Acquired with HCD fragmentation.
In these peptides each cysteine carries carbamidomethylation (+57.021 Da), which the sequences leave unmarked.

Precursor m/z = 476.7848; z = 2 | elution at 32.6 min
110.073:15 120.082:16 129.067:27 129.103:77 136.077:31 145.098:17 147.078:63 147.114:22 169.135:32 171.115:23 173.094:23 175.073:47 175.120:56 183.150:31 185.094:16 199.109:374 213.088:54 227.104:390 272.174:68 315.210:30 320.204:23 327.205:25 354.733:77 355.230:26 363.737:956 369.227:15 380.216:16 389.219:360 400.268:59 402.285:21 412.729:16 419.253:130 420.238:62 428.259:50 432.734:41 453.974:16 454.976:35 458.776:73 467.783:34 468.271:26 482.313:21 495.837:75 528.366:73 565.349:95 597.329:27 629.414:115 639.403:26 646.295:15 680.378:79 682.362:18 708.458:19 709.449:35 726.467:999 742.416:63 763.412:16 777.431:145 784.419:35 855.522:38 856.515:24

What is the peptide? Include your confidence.
PEPTKKPR
Estimated probability: 0.99

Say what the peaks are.
175.120: y1, 199.109: a2, 227.104: b2, 272.174: y2, 315.210: y5²⁺, 327.205: PTK internal, 354.733: y6-H2O²⁺, 363.737: y6²⁺, 400.268: y3, 419.253: y7-H2O²⁺, 428.259: y7²⁺, 467.783: parent-H2O²⁺, 468.271: parent-NH3²⁺, 528.366: y4, 629.414: y5, 708.458: y6-H2O, 726.467: y6

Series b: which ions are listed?
b2.

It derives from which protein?
6-phosphofructo-2-kinase/fructose-2,6-bisphosphatase 3 (PFKFB3, Q16875), residues 468 to 475.

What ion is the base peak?
Peak at m/z 726.467, assigned y6: the last 6 residues (PTKKPR), charge 1+.

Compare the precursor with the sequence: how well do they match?
Expected m/z 476.7824; deviation +5.1 ppm.